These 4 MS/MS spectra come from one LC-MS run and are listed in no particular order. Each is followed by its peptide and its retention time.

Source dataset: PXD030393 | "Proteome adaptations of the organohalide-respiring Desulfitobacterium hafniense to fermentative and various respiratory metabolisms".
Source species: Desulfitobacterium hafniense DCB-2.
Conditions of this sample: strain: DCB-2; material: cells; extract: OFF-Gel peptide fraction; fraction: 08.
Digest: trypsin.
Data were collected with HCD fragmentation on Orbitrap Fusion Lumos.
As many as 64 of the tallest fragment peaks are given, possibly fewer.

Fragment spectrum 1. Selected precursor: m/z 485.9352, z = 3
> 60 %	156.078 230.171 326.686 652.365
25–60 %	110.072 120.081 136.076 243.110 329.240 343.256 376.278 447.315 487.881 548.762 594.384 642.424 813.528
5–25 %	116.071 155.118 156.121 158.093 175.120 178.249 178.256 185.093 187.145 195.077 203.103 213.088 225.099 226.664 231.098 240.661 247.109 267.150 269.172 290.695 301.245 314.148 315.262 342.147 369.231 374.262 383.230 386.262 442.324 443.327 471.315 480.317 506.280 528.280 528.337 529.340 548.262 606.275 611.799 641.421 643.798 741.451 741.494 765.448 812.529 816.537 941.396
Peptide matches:
#1 (tmt)-LHGDIYTIASH - firm
Peak annotations: 326.686 is b4++ | 230.171 is cleaved tag | 156.078 is y1 | 652.365 is b4 | 110.072 is imm(H) | 243.110 is y2 | 136.076 is imm(Y) | 343.256 is b1 | 548.262 is y10-H2O++ | 240.661 is b2++ | 225.099 is y2-H2O | 314.148 is y3 | 269.172 is b3++ | 383.230 is b5++ | 315.262 is a1 | 528.280 is y5 | 506.280 is b7-H2O++ | 480.317 is b2 | 765.448 is b5
Elution time: 75.0 minutes

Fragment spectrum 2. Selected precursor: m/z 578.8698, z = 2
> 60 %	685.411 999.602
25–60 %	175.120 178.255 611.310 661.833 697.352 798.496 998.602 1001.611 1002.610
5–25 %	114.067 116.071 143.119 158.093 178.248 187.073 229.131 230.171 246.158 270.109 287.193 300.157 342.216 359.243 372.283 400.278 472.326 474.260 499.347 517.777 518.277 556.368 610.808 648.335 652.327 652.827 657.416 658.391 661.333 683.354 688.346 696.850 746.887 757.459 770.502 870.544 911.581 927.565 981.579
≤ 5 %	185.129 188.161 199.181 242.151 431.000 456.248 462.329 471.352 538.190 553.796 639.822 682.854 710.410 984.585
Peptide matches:
#1 (tmt)-GLVGQ(deam)IIAR - firm
Peak annotations: 685.411 is b5 | 798.496 is b6 | 175.120 is y1 | 230.171 is cleaved tag | 400.278 is b2 | 472.326 is y4 | 499.347 is b3 | 911.581 is b7 | 556.368 is b4 | 657.416 is a5 | 757.459 is y7 | 658.391 is y6 | 372.283 is a2 | 229.131 is y2-NH3 | 287.193 is b1 | 158.093 is y1-NH3 | 770.502 is a6 | 342.216 is y3-NH3 | 246.158 is y2 | 300.157 is int(GQ(deam)I) | 870.544 is y8 | 187.073 is int(GQ(deam)) | 359.243 is y3 | 185.129 is int(IA) | 471.352 is a3
Elution time: 90.7 minutes

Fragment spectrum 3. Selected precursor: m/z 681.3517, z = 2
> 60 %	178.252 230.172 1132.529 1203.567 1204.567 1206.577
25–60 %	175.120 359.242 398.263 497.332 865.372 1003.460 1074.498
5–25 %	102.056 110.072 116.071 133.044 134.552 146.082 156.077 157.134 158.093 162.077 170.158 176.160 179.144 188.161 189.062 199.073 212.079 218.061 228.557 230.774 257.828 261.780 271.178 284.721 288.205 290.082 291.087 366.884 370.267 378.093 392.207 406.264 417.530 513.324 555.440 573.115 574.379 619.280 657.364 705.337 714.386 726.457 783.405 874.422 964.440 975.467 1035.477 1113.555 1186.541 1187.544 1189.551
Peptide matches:
#1 (tmt)-PAVC(cam)GC(cam)EALR - firm
Peak annotations: 230.172 is cleaved tag | 175.120 is y1 | 398.263 is b2 | 1074.498 is b8 | 1003.460 is b7 | 865.372 is y7 | 497.332 is b3 | 359.242 is y3 | 1035.477 is y9 | 964.440 is y8 | 657.364 is b4 | 874.422 is b6 | 271.178 is y2-NH3 | 975.467 is a7 | 714.386 is b5 | 705.337 is y6 | 133.044 is imm(C(cam)) | 378.093 is int(C(cam)GC(cam)) | 288.205 is y2 | 158.093 is y1-NH3 | 370.267 is a2 | 102.056 is imm(E)
Elution time: 66.0 minutes

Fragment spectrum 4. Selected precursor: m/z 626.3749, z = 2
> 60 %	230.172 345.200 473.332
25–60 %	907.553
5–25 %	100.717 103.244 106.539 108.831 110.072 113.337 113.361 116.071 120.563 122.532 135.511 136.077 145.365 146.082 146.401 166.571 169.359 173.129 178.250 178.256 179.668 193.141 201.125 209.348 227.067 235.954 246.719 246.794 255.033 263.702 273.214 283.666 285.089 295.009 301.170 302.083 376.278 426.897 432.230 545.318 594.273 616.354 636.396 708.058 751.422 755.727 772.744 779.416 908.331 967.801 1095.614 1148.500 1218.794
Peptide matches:
#1 (tmt)-N(deam)SIAYPK(tmt) - firm
Peak annotations: 473.332 is y2 | 345.200 is b1 | 230.172 is cleaved tag | 907.553 is y6 | 779.416 is b5 | 616.354 is b4 | 545.318 is b3 | 751.422 is a5 | 432.230 is b2 | 636.396 is y3 | 136.077 is imm(Y) | 376.278 is y1
Elution time: 71.5 minutes